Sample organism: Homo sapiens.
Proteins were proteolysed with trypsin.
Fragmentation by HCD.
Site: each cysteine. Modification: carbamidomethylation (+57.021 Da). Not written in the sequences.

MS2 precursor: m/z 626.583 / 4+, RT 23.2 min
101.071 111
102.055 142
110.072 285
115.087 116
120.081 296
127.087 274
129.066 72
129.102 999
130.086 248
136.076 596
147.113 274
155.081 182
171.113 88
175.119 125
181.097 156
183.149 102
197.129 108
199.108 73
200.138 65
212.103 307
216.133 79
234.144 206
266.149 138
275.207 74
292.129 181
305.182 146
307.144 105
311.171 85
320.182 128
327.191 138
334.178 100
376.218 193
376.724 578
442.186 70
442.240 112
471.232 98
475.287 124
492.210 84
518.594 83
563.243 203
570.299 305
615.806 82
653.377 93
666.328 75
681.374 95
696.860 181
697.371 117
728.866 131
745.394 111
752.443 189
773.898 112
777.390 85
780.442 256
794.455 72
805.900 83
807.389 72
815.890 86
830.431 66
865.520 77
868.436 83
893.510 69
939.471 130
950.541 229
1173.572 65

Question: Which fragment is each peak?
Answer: 129.102 (a(2)) | 570.299 (b(5)) | 110.072 (imm(H)) | 147.113 (y(1)) | 780.442 (b(7)) | 130.086 (y(1)-NH3) | 950.541 (b(9)) | 234.144 (y(2)) | 376.218 (y(4)) | 752.443 (a(7)) | 696.860 (y(13)-CH4SO^2) | 305.182 (y(3)) | 102.055 (imm(E)) | 728.866 (y(13)^2) | 475.287 (y(5)) | 442.240 (b(4)) | 773.898 (y(15)-CH4SO^2) | 101.071 (imm(Q)) | 745.394 (y(14)-CH4SO^2) | 334.178 (b(6)^2) | 471.232 (int GERQ) | 777.390 (y(14)^2) | 518.594 (y(14)^3) | 805.900 (y(15)^2) | 216.133 (y(2)-H2O)

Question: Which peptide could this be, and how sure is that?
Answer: VGERQPLLGPPESM(ox)REHVVAASK [0.99]

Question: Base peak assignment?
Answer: m/z 129.102 is identified as a(2), representing the first 2 residues (VG), charge 1+, minus CO.

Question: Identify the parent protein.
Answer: Eukaryotic translation initiation factor 3 subunit C-like protein (EIF3CL, B5ME19), residues 721 to 743 (other genes whose proteins hold it: 1).

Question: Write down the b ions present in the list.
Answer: b4, b5, b6, b7 and b9.